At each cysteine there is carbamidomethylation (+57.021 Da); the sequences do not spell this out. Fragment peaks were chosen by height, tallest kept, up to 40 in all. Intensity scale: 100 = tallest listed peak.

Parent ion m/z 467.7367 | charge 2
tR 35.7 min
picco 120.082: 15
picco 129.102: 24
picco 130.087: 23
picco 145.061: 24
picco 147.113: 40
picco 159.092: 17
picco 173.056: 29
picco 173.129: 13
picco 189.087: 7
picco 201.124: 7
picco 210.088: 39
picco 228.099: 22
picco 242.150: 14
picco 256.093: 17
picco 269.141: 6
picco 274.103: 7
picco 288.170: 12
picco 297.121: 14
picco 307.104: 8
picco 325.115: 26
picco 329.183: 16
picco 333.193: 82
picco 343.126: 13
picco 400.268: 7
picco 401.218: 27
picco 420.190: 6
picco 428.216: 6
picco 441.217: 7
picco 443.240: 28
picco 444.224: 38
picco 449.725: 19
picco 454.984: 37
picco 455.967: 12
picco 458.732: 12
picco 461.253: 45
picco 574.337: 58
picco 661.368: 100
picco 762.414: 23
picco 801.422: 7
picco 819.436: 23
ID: N(+0.98)GTSIQWK, very strong, 99%
Elemental formula: C41H63N11O14; Calculated mass: 933.4556 Da; Protein's organism: Homo sapiens
Peak identities: 147.11 y1 | 333.19 y2 | 461.25 y3 | 574.34 y4 | 661.37 y5 | 762.41 y6 | 819.44 y7 | 173.06 b2 | 274.10 b3 | 129.10 y1-H2O | 130.09 y1-NH3 | 443.24 y3-H2O | 444.22 y3-NH3 | 801.42 y7-H2O | 401.22 y7-H2O^2 | 256.09 b3-H2O | 343.13 b4-H2O | 145.06 a2 | 458.73 prec-H2O^2 | 173.13 int. SI-CO | 189.09 int. TS | 201.12 int. SI | 242.15 int. IQ | 329.18 int. SIQ | 159.09 imm W

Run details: Sample organism: Homo sapiens. Ion dissociation was performed by HCD.